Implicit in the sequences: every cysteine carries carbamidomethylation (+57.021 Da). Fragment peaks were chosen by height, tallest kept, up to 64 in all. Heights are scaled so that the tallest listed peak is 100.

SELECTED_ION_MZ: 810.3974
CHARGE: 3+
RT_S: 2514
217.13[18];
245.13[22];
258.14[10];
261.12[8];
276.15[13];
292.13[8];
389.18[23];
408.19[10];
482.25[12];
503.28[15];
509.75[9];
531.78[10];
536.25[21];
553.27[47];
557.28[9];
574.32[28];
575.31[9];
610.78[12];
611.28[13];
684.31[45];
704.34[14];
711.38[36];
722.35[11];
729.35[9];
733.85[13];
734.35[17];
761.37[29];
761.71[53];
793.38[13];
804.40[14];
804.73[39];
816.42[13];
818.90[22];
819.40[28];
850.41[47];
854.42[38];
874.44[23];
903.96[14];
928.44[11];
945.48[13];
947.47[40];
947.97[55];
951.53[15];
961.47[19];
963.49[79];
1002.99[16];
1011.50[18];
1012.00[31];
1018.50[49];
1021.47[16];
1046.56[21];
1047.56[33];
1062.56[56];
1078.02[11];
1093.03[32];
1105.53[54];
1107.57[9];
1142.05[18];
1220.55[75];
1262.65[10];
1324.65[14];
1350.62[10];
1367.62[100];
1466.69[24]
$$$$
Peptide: FPYQSVAGLVFDSGSYHANLEK
Confidence: 80%
Also possible: PFYQSVAGLVFDSGSYHANLEK (20%)
These differ by one swap of neighbours.
Neutral mass: 2428.170 Da
Fragment matches (best match):
| m/z | ion |
|---|---|
| 276.15 | y2 +EK |
| 503.28 | y4 +NL |
| 574.32 | y5 +A |
| 711.38 | y6 +H |
| 874.44 | y7 +Y |
| 961.47 | y8 +S |
| 1018.50 | y9 +G |
| 509.75 | y9++ |
| 1105.53 | y10 +S |
| 553.27 | y10++ |
| 1220.55 | y11 +D |
| 610.78 | y11++ |
| 1367.62 | y12 +F |
| 684.31 | y12++ |
| 1466.69 | y13 +V |
| 733.85 | y13++ |
| 818.90 | y15++ +GL |
| 854.42 | y16++ +A |
| 903.96 | y17++ +V |
| 947.47 | y18++ +S |
| 1011.50 | y19++ +Q |
| 1093.03 | y20++ +Y |
| 761.37 | y21+++ +P |
| 245.13 | b2 +FP |
| 408.19 | b3 +Y |
| 536.25 | b4 +Q |
| 722.35 | b6 +SV |
| 793.38 | b7 +A |
| 850.41 | b8 +G |
| 963.49 | b9 +L |
| 1062.56 | b10 +V |
| 1324.65 | b12 +FD |
| 928.44 | b17++ |
| 1142.05 | b21++ |
| 258.14 | y2-H2O |
| 1002.99 | y19-NH3++ |
| 704.34 | b6-H2O |
| 945.48 | b9-H2O |
| 217.13 | a2 |
| 804.40 | precursor-H2O+++ |
| 804.73 | precursor-NH3+++ |
| 261.12 | int PY |
| 292.13 | int YQ |
| 389.18 | int PYQ |
| 611.28 | y11++ isotope |
| 734.35 | y13++ isotope |
| 761.71 | y21+++ isotope |
| 819.40 | y15++ isotope |
| 947.97 | y18++ isotope |
| 1012.00 | y19++ isotope |

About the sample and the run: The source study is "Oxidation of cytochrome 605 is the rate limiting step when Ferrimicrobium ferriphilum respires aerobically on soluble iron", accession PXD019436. The material is from Ferrimicrobium acidiphilum DSM 19497. Cleavage enzyme: trypsin. Instrument = Orbitrap Fusion; fragmentation = HCD.